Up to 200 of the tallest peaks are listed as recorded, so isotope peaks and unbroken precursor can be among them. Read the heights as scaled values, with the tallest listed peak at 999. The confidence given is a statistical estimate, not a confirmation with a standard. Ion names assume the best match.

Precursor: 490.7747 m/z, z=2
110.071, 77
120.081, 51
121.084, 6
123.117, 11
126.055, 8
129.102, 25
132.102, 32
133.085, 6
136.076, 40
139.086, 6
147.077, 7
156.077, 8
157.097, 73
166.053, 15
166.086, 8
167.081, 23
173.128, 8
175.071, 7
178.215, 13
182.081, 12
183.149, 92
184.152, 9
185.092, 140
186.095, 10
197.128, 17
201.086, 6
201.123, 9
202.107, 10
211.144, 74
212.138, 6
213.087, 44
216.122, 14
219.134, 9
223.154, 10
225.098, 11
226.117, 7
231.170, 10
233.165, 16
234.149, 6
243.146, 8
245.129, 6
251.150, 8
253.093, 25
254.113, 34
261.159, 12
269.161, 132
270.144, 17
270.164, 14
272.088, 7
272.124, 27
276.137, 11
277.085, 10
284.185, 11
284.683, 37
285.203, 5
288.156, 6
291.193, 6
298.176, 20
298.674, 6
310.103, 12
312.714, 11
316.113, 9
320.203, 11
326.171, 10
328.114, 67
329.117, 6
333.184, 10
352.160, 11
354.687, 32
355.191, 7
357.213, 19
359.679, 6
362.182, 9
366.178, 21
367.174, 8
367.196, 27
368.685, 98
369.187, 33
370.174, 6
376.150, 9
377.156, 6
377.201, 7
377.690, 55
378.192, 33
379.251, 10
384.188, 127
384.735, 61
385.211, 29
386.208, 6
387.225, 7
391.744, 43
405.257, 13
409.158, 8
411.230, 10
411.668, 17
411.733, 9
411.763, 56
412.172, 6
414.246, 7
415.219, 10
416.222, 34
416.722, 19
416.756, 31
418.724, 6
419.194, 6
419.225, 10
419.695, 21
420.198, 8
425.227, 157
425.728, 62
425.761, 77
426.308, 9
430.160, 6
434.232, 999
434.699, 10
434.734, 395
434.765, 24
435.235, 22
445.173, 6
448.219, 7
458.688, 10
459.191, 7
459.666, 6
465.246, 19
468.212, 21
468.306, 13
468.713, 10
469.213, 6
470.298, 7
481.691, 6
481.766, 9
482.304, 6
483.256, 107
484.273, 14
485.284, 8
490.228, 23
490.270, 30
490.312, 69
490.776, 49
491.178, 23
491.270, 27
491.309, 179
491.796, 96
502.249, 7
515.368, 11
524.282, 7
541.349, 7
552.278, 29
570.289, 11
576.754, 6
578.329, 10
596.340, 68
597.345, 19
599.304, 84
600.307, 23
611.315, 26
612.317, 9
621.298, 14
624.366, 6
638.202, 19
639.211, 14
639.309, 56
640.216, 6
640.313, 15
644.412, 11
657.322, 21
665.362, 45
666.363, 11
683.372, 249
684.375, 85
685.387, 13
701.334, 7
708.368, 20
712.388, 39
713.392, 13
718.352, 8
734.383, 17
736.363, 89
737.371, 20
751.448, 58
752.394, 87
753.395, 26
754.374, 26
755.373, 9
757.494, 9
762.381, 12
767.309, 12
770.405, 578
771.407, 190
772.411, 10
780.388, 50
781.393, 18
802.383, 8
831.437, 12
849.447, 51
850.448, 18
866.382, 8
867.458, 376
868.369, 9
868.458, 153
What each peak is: y(8)++ = 434.232; y(7) = 770.405; y(8)++ M+1 = 434.734; y(8) = 867.458; y(6) = 683.372; y(7) M+1 = 771.407; b(8)++ = 425.227; y(8) M+1 = 868.458; internal PS = 185.092; y(2) = 269.161; y(3) = 384.188; y(4) = 483.256; a(2) = 183.149; y(7)-H2O = 752.394; y(6) M+1 = 684.375; internal PSSLVD = 599.304; imm(H) = 110.071; b(2) = 211.144; internal PS-CO = 157.097; y(5) = 596.340; b(8)++ M+1 = 425.728; b(8) = 849.447; precursor++ = 490.776; y(6)-H2O = 665.362; b(7) = 712.388; b(8)-H2O++ = 416.222; internal PSS-H2O = 254.113; y(1) = 132.102; b(4) = 385.211; b(4)-H2O = 367.196; internal PSS = 272.124; y(7)-H2O M+1 = 753.395; internal DH = 253.093; internal PS-H2O = 167.081; internal PSSLVD M+1 = 600.307; y(8)++ M+2 = 435.235; y(3)-H2O = 366.178; b(3) = 298.176; y(4)-H2O = 465.246; y(5) M+1 = 597.345; b(8)-H2O++ M+1 = 416.722; a(4) = 357.213; b(8) M+1 = 850.448; internal SSL-H2O = 270.144; internal PSSLV = 484.273; y(2) M+1 = 270.164; b(7) M+1 = 713.392; b(8)-H2O = 831.437; y(6)-H2O M+1 = 666.363; internal VDH = 352.160; internal DH-CO = 225.098; y(6)-H2O++ = 333.184; y(7) M+2 = 772.411; internal PS M+1 = 186.095; y(5)-H2O = 578.329; internal SLVD = 415.219; precursor-H2O++ = 481.766; a(2) M+1 = 184.152; internal SL = 201.123; y(2)-H2O = 251.150; internal SL-CO = 173.128; internal SSLV = 387.225; internal SS = 175.071; internal SS-CO = 147.077; y(5)++ = 298.674; internal SSL = 288.156
Call: IPSSLVDHL [99%]
Modifications: none
Matched intensity: 67%
Backbone bonds with an ion: 8 of 8
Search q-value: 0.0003
Source protein: Nuclear pore complex protein Nup160 (NUP160, Q12769)
Residues: 569-577
Taxon: Homo sapiens
Neutral mass: 979.535 Da

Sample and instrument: organism=Homo sapiens. Experimental condition: extract: HLA-I bound peptides (immunoprecipitation). Protease digestion: not performed. Instrument: Orbitrap Fusion Lumos, HCD.